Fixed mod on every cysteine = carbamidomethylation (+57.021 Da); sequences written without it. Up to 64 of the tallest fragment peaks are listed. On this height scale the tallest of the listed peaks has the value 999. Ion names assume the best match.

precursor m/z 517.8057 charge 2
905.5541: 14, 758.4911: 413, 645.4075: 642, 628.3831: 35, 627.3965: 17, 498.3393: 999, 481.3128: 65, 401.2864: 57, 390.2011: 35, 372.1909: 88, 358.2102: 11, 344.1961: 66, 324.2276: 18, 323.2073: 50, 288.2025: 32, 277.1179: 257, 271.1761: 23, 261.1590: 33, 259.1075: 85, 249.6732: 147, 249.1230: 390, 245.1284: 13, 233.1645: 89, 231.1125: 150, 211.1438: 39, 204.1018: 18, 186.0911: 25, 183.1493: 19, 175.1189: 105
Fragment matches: y(1) (175.1189), y(2) (288.2025), y(3) (401.2864), y(4) (498.3393), y(4)²⁺ (249.6732), y(5) (645.4075), y(5)²⁺ (323.2073), y(6) (758.4911), y(7) (905.5541), b(2) (277.1179), b(3) (390.2011), y(2)-NH3 (271.1761), y(4)-NH3 (481.3128), y(5)-NH3 (628.3831), b(2)-H2O (259.1075), b(3)-H2O (372.1909), a(2) (249.1230), int PL-CO (183.1493), int PL (211.1438), int FI-CO (233.1645), int FP (245.1284), int FI (261.1590), int PLI (324.2276), int IFP (358.2102)
Top hit: EFIFPLIR
ID confidence: 95%
Other possibilities: none found
Monoisotopic mass: 1033.5961 Da | Source protein: 2-dehydro-3-deoxyphosphooctonate aldolase (kdsA, O66496) | Taxon: Aquifex aeolicus | Observed mass: 1033.597 Da | Order not fixed by the main ion series: none

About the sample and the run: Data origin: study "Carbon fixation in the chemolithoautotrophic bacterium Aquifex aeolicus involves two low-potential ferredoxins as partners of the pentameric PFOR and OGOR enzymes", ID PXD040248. The sample material stems from Aquifex aeolicus. Recorded for this sample: strain: VF5; material: cells; medium: SME mineral medium with H2/CO2 and thiosulfate; time: late exponential phase; extract: soluble fraction. The enzyme used for digestion was trypsin. Measured on Q Exactive (HCD).